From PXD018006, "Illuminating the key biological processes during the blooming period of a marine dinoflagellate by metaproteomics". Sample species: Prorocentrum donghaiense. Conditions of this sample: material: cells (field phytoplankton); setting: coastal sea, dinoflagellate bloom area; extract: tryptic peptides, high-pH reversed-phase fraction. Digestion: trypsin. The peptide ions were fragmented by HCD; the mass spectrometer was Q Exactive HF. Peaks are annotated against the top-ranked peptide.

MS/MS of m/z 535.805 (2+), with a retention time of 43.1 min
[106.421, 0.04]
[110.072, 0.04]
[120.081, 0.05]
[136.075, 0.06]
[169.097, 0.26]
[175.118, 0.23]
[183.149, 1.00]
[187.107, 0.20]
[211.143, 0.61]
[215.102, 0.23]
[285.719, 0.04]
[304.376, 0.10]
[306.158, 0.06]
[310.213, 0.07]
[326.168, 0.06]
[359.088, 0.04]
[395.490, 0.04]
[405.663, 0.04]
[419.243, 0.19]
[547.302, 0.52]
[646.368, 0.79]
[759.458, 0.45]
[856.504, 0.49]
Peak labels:
183.15  internal-PL-CO
646.37  y5
211.14  internal-PL
547.30  y4
856.50  y7
759.46  y6
175.12  y1
215.10  b2
187.11  a2
419.24  y3
310.21  internal-PLV
306.16  y2
326.17  internal-DPL
ID: VDPLVQLMR (0.99)
Monoisotopic mass: 1069.5954 Da; Share of listed intensity explained: 87%; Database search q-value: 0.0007; Protein: AAA+ ATPase domain-containing protein (PCOR1329_LOCUS61818, A0ABN9VZQ6); Location: 121-129; Precursor neutral mass: 1069.595 Da; Order not fixed by the main ion series: V1-D2